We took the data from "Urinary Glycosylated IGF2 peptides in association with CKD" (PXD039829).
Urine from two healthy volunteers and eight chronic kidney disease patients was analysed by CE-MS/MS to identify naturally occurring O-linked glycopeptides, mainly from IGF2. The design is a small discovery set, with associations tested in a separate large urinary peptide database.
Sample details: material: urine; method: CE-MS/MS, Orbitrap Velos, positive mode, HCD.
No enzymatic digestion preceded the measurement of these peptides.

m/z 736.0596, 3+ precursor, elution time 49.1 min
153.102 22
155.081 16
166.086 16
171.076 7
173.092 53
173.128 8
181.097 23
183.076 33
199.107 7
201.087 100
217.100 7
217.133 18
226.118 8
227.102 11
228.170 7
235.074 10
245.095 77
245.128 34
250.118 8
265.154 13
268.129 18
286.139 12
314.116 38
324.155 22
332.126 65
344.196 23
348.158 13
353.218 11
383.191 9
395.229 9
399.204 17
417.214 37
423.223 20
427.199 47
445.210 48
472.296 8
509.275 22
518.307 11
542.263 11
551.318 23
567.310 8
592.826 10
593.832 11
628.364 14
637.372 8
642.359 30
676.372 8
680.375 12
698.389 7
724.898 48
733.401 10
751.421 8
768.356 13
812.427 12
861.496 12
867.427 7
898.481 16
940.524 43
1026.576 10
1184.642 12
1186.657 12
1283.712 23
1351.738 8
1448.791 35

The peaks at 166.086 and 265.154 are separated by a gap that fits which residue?
The distance between the peaks is 99.068, which fits the residue mass of valine (V), 99.068.

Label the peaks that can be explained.
166.086 -> y1; 173.092 -> a2; 183.076 -> b2-18; 201.087 -> b2; 265.154 -> y2; 314.116 -> PM[+15.9949]S-18 internal; 324.155 -> PPE internal; 332.126 -> PM[+15.9949]S internal; 344.196 -> PFV internal; 348.158 -> M[+15.9949]SI internal; 395.229 -> SIPP internal; 423.223 -> PPEV internal; 445.210 -> IPM[+15.9949]S internal; 509.275 -> y4; 518.307 -> KFNK internal; 542.263 -> PM[+15.9949]SIP internal; 551.318 -> PPEVK internal; 637.372 -> y5; 676.372 -> y11^2; 698.389 -> PPEVKF internal; 724.898 -> y12^2; 898.481 -> y7; 1026.576 -> y8; 1351.738 -> y11; 1448.791 -> y12

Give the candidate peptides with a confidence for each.
EAIPM[+15.9949]SIPPEVKFNKPFVF (99%)

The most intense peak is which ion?
What appears at m/z 201.087 is b2, namely the first 2 residues (EA), charge 1+.

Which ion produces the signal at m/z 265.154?
m/z 265.154 corresponds to y2, i.e. the last 2 residues (VF), charge 1+.

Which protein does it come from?
Alpha-1-antitrypsin (SERPINA1, P01009), residues 378 to 396.

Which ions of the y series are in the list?
y1, y2, y4, y5, y7, y8, y11 and y12.